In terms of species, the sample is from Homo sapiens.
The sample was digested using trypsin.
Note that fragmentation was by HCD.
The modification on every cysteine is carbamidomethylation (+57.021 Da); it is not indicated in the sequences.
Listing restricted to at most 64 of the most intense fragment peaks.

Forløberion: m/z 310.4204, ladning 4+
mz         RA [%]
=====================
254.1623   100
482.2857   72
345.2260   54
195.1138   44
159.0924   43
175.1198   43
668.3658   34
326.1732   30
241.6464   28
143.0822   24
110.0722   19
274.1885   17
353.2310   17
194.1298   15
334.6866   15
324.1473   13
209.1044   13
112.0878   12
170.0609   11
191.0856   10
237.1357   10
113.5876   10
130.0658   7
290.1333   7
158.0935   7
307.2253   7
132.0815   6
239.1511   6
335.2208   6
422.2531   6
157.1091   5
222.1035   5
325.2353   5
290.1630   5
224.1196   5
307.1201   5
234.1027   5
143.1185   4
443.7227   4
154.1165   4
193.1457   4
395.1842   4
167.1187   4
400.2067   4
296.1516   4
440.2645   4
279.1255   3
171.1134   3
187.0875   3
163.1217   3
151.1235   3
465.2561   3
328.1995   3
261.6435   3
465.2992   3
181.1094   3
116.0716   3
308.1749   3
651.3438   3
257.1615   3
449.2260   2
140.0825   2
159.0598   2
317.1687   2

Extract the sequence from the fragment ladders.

From precursor m/z 310.4204 and charge 4+, the neutral mass comes to 1237.652 Da.

y series (read from the C-terminus; start 19.018, water plus a proton):
y1 175.1198: +156.1020 = R
y2 274.1885: +99.0687 = V
y3 345.2260: +71.0375 = A
y4 482.2857: +137.0597 = H
y5 668.3658: +186.0801 = W
Beyond the last y ion, up to the whole peptide (MH+): 570.29 = residues left unassigned

b ladder, starting at 1.007 for a proton, read from the N-terminus:
b2 254.1623: +253.1550 = possibly P + R (order not shown)
b3 353.2310: +99.0687 = V
b4 440.2645: +87.0335 = S

Joining the ladders at b 440.2645 and y 668.3658: 131.04 = M

Together the steps give [gap 253.1550]VSMWHAVR, with each open stretch written as its mass.

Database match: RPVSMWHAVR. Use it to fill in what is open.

253.1550 = RP (calculated 253.154)
Peptide mass: 1237.650 Da (calculated).

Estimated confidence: secure
Peaks accounted for: y1 175.1198; y2 274.1885; y3 345.2260; y4 482.2857; y4^2+ 241.6464; y5 668.3658; y5^2+ 334.6866; y6^2+ 400.2067; y7^2+ 443.7227; y7^3+ 296.1516; b2 254.1623; b3 353.2310; b4 440.2645; y1-H2O 157.1091; y1-NH3 158.0935; y2-NH3 257.1615; y3-NH3 328.1995; y4-NH3 465.2561; y5-NH3 651.3438; y5-NH3^2+ 326.1732; b2-NH3 237.1357; b3-H2O 335.2208; b4-H2O 422.2531; a3 325.2353; int(AV-CO) 143.1185; int(AV) 171.1134; int(HA-CO) 181.1094; int(HA) 209.1044; int(HAV) 308.1749; int(WH) 324.1473; int(WHA) 395.1842; Imm-H 110.0722; Imm-R-NH3 112.0878; Imm-W 159.0924